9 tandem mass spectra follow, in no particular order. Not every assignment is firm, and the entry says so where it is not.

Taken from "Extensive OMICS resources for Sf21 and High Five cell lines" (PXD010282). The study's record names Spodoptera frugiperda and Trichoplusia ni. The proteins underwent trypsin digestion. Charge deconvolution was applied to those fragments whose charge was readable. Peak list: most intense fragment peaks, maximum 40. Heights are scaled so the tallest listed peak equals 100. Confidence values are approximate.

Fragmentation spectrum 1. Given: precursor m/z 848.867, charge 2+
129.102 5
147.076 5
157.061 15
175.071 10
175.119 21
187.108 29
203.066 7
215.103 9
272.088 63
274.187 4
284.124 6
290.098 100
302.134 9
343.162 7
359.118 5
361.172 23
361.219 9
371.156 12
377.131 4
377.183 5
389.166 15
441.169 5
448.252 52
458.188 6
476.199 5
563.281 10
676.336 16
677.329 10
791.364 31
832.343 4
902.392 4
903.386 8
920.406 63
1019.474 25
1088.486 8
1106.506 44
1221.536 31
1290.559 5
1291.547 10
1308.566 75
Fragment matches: 147.08 is a2, 157.06 is b2-18, 175.07 is b2, 175.12 is y1, 187.11 is int. VS, 203.07 is int. SD, 215.10 is int. DV, 272.09 is b3-18, 274.19 is y2, 284.12 is int. SDV-18, 290.10 is b3, 302.13 is int. SDV, 343.16 is int. VEN, 361.17 is a4, 361.22 is y3, 371.16 is b4-18, 389.17 is b4, 448.25 is y4, 458.19 is b5-18, 476.20 is b5, 563.28 is y5, 791.36 is y7, 902.39 is y8-18, 903.39 is y8-17, 920.41 is y8, 1019.47 is y9, 1088.49 is y10-18, 1106.51 is y10, 1221.54 is y11, 1290.56 is y12-18, 1291.55 is y12-17, 1308.57 is y12
Possible sequences: {"SSDVSDSVENNN(+0.98)SSVR": 0.80, "SSDVSDSVEN(+0.98)NNSSVR": 0.15}
Too few site-determining ions to place the modification firmly.

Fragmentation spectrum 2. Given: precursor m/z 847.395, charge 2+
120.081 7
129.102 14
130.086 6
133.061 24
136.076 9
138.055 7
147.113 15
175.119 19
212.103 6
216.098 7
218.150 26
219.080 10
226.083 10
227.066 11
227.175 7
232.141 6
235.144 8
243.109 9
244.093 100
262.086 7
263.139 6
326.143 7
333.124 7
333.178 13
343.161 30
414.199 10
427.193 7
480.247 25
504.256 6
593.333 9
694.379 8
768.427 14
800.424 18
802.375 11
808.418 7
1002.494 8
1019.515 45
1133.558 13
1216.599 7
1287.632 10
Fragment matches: 120.08 is immonium F, 129.10 is y1-18, 130.09 is y1-17, 147.11 is y1, 212.10 is int. NP, 216.10 is a2, 218.15 is y2, 219.08 is int. AM(+15.99), 226.08 is b2-18, 227.07 is b2-17, 244.09 is b2, 262.09 is int. M(+15.99)N, 326.14 is int. NPN, 333.12 is int. AM(+15.99)N, 333.18 is y3, 343.16 is b3, 414.20 is b4, 427.19 is int. PNNT, 480.25 is y4, 593.33 is y5, 694.38 is y6, 808.42 is y7, 1002.49 is y9-17, 1019.52 is y9, 1133.56 is y10, 1216.60 is y11-64, 1287.63 is y12-64
Possible sequences: {"N(+0.98)QVAM(+15.99)NPNNTIFDAK": 0.95}

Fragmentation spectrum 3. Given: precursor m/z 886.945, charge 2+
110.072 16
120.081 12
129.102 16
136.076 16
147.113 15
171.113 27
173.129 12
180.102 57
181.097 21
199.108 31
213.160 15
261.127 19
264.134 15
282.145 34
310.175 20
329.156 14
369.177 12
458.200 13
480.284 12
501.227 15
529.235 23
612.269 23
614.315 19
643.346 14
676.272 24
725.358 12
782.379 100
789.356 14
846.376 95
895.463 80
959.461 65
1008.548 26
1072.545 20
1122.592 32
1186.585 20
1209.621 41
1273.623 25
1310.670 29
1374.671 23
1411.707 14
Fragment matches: 173.13 is a2, 329.16 is y3, 458.20 is y4, 501.23 is int. PTTSN, 529.24 is y5, 612.27 is y6-64, 614.32 is int. PTTSNL, 676.27 is y6, 725.36 is y7-64, 782.38 is y8-64, 789.36 is y7, 846.38 is y8, 895.46 is y9-64, 959.46 is y9, 1008.55 is y10-64, 1072.55 is y10, 1122.59 is y11-64, 1186.59 is y11, 1209.62 is y12-64, 1273.62 is y12, 1310.67 is y13-64, 1374.67 is y13, 1411.71 is y14-64
Possible sequences: {"LSPTTSNLLGLM(+15.99)AEN(-17.03)GR": 0.70}

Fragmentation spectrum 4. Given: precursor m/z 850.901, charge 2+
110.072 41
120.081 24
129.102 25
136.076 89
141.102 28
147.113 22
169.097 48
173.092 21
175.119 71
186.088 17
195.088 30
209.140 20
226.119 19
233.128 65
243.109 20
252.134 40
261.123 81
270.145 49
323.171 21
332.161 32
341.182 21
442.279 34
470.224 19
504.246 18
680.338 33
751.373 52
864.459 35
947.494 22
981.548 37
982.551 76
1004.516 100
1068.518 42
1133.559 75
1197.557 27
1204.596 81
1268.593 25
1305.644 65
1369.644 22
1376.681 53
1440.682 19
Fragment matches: 136.08 is immonium Y, 175.12 is y1, 233.13 is a2, 252.13 is int. PAT-18, 261.12 is b2, 270.15 is int. PAT, 332.16 is b3, 341.18 is int. PATA, 470.22 is int. PATAE, 504.25 is b5, 680.34 is y5, 751.37 is y6, 864.46 is y7, 947.49 is y8-64, 1004.52 is y9-64, 1068.52 is y9, 1133.56 is y10-64, 1197.56 is y10, 1204.60 is y11-64, 1268.59 is y11, 1305.64 is y12-64, 1369.64 is y12, 1376.68 is y13-64, 1440.68 is y13
Possible sequences: {"YPATAEGM(+15.99)IASW(+3.99)VER": 0.85}

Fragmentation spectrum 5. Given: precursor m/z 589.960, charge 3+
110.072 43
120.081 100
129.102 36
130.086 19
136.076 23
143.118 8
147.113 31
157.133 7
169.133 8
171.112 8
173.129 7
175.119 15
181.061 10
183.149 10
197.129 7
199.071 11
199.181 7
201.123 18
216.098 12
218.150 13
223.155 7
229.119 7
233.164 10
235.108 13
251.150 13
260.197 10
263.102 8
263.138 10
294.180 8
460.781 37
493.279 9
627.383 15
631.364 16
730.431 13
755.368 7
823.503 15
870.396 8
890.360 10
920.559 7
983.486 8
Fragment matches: 120.08 is immonium F, 129.10 is y1-18, 130.09 is y1-17, 147.11 is y1, 260.20 is y2, 631.36 is y5, 730.43 is y6, 890.36 is b8
Possible sequences: {"KSPMDSEDFVEELIK selected as M+1": 0.80}

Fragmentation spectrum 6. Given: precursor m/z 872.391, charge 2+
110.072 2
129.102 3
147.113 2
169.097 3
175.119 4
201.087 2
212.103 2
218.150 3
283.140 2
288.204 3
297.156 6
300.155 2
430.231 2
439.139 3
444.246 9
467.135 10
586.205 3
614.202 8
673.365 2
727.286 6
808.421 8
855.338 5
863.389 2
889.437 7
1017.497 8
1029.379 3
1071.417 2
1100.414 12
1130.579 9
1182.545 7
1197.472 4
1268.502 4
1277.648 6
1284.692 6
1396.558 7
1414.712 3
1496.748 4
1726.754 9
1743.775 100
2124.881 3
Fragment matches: 110.07 is immonium H, 175.12 is y1, 288.20 is y2, 439.14 is a4, 467.14 is b4, 586.21 is a5, 614.20 is b5, 673.37 is y5, 727.29 is b6, 855.34 is b7, 863.39 is precursor-18^2+, 889.44 is y7, 1017.50 is y8, 1071.42 is b9, 1130.58 is y9, 1277.65 is y10, 1414.71 is y11, 1743.78 is precursor
Possible sequences: {"C(+39.99)ADHFLQSEQQEIR": 0.70}

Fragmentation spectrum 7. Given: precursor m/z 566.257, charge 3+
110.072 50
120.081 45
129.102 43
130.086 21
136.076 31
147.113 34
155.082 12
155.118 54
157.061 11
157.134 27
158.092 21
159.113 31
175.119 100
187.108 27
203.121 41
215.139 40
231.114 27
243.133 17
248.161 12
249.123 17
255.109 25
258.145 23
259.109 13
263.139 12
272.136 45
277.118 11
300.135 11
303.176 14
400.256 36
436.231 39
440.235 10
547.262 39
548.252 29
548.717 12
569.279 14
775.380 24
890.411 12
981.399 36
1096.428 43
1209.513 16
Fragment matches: 110.07 is immonium H, 158.09 is y1-17, 175.12 is y1, 203.12 is a2, 231.11 is b2, 258.15 is int. SVA, 300.14 is b3-18, 303.18 is y2, 440.24 is y3, 548.72 is y9^2+, 569.28 is y4, 981.40 is y8, 1096.43 is y9, 1209.51 is y10
Possible sequences: {"VMSVAIDAD(-18.01)EDEHQR": 0.40, "VMSVAIDADED(-18.01)EHQR": 0.40, "VMSVAIDADE(-18.01)DEHQR": 0.05}
Too few site-determining ions to place the modification firmly.

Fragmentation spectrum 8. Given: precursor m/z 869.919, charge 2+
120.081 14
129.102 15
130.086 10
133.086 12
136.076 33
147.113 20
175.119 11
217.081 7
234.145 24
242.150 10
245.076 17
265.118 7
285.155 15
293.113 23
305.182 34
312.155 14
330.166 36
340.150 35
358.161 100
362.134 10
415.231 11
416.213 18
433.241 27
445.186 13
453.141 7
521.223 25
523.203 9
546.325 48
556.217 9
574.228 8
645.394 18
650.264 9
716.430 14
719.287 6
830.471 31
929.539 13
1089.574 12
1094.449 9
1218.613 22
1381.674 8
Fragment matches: 129.10 is y1-18, 130.09 is y1-17, 136.08 is immonium Y, 147.11 is y1, 217.08 is a2, 234.15 is y2, 242.15 is int. LQ, 245.08 is b2, 265.12 is int. YE-28, 285.16 is int. VNA, 293.11 is int. YE, 305.18 is y3, 330.17 is a3, 340.15 is b3-18, 358.16 is b3, 415.23 is y4-18, 416.21 is y4-17, 433.24 is y4, 445.19 is int. C(+57.02)VNA, 453.14 is int. YEC(+57.02), 521.22 is b4, 546.33 is y5, 645.39 is y6, 650.26 is b5, 716.43 is y7, 830.47 is y8, 929.54 is y9, 1089.57 is y10, 1094.45 is b9, 1218.61 is y11, 1381.67 is y12
Possible sequences: {"(+27.99)-DTLYEC(+57.02)VNAVLQASK": 0.85}

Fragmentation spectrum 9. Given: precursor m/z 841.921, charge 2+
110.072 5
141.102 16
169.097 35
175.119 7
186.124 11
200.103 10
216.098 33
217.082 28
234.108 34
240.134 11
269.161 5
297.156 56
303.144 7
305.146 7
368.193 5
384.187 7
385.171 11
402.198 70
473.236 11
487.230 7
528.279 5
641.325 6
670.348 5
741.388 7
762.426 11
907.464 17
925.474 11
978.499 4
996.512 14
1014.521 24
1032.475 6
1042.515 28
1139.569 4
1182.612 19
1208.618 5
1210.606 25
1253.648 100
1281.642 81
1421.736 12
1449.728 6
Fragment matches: no ion series assigned
Possible sequences: unidentified